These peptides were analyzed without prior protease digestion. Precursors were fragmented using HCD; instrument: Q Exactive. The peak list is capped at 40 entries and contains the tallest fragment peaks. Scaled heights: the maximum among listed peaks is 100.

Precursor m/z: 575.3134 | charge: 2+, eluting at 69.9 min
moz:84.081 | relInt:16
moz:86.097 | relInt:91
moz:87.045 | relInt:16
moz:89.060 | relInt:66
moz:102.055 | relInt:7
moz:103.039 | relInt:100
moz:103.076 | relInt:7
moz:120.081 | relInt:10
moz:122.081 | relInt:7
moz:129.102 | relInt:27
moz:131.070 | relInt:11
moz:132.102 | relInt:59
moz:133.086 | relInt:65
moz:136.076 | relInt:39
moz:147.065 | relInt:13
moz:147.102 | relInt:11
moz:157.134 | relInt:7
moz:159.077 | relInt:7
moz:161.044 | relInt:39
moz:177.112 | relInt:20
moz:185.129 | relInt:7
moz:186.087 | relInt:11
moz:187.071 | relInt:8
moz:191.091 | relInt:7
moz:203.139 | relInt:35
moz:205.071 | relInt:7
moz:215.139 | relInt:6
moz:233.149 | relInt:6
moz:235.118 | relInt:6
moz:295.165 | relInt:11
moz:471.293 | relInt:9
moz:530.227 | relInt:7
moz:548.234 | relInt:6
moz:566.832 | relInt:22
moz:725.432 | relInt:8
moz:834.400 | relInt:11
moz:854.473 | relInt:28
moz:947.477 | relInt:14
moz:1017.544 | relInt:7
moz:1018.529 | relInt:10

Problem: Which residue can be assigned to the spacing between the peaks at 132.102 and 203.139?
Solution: They sit 71.037 apart, and that matches alanine (A) (residue mass 71.037).

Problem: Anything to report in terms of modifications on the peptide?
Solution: Yes. To report: oxidation on M3.

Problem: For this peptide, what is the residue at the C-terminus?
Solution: L/I = leucine or isoleucine.

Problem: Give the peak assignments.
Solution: y1 (132.102), y2 (203.139), b2 (187.071), b5 (548.234), b8 (834.400), b9 (947.477), b10 (1018.529), y2-H2O (185.129), b5-H2O (530.227), a2 (159.077), K-NH3 immonium (84.081), L/I immonium (86.097), E immonium (102.055)

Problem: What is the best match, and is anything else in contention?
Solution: GEM[+15.9949]TLKSALAL
How sure: 0.99

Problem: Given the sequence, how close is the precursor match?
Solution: The expected m/z is 575.3128, making the error +1.0 ppm.